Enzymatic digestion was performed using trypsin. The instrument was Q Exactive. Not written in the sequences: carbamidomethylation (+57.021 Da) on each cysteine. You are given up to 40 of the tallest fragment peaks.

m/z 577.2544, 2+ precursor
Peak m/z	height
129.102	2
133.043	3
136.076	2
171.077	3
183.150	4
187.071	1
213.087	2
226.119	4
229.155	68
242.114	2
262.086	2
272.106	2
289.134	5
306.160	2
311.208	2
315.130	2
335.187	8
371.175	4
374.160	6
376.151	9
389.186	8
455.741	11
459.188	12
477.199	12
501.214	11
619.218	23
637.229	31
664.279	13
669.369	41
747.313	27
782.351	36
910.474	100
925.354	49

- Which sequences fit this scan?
  KCPDYTCPI, 99%

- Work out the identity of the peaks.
  133.043 [C(cam) immonium]; 136.076 [Y immonium]; 229.155 [y2]; 272.106 [b2-NH3]; 289.134 [b2]; 371.175 [y3-H2O]; 374.160 [b6-H2O++]; 376.151 [PDY internal]; 389.186 [y3]; 477.199 [PDYT internal]; 501.214 [b4]; 637.229 [PDYTC internal]; 664.279 [b5]; 747.313 [b6-H2O]; 925.354 [b7]

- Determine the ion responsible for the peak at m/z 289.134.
  The signal at m/z 289.134 corresponds to b2, namely the first 2 residues (KC), charge 1+.

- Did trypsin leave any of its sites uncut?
  The peptide has 1, after K1.

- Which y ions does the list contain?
  y2 and y3.

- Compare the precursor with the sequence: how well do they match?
  Against the calculated m/z of 577.2545, the error is -0.1 ppm.